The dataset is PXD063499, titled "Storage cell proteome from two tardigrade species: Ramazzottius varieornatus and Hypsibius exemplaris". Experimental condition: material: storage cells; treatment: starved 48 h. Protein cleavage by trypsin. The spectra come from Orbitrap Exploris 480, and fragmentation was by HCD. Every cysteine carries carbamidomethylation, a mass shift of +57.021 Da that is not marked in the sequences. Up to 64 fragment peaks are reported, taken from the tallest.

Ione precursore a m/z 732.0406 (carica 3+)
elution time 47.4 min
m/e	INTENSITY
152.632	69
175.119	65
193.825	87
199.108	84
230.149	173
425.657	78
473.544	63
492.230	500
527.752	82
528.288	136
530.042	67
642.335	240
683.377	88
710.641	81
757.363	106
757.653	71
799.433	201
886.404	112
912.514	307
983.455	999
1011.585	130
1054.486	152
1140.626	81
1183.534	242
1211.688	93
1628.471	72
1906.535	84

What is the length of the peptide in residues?
21 residues in total.

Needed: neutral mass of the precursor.
The neutral mass is 2193.100 Da, from (m/z − 1.00728) × 3.

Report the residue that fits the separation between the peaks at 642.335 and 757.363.
The spacing of 115.028 matches aspartate (D), whose residue mass is 115.027.

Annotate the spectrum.
| m/z | ion |
|---|---|
| 983.455 | y8 |
| 492.230 | y8 2+ |
| 912.514 | b10 |
| 1183.534 | y10 |
| 642.335 | y5 |
| 799.433 | b9 |
| 230.149 | b2 |
| 1054.486 | y9 |
| 528.288 | y4 |
| 1011.585 | b11 |
| 886.404 | y7 |
| 757.363 | y6 |
| 199.108 | internal PT |
| 527.752 | y9 2+ |
| 1140.626 | b12 |
| 175.119 | y1 |

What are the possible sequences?
TKPTGTGGVLVEAPEDNPQQR
Conf.: 99%
Other contenders: none found

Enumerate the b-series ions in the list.
b2, b9, b10, b11 and b12.

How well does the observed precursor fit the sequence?
Theoretical m/z = 732.0415, thus error = -1.2 ppm.

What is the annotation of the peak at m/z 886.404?
Peak m/z 886.404 -> y7: the last 7 residues (EDNPQQR), charge 1+.